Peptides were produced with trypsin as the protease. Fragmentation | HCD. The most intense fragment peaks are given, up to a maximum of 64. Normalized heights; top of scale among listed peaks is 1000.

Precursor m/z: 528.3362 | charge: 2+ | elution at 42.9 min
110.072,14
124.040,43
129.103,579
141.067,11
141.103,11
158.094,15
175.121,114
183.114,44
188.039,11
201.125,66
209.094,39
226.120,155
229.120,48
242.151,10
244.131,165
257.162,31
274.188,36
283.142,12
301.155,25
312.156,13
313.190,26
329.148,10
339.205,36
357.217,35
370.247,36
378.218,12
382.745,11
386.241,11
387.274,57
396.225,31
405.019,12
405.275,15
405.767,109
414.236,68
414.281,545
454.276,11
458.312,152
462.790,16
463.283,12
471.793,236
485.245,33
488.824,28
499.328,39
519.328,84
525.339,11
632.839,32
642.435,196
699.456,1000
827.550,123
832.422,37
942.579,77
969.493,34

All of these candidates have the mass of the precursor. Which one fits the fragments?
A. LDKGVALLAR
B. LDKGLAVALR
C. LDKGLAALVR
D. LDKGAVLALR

Choice C (LDKGLAALVR).

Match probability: 0.99
Ions assigned:
175.121 → y1
274.188 → y2
387.274 → y3
458.312 → y4
642.435 → y6
699.456 → y7
827.550 → y8
414.281 → y8++
942.579 → y9
471.793 → y9++
229.120 → b2
357.217 → b3
414.236 → b4
158.094 → y1-NH3
257.162 → y2-NH3
370.247 → y3-NH3
405.767 → y8-NH3++
462.790 → y9-H2O++
463.283 → y9-NH3++
339.205 → b3-H2O
396.225 → b4-H2O
201.125 → a2
386.241 → a4
519.328 → parent-H2O++
242.151 → GLA internal
244.131 → DK internal
301.155 → DKG internal
313.190 → GLAA internal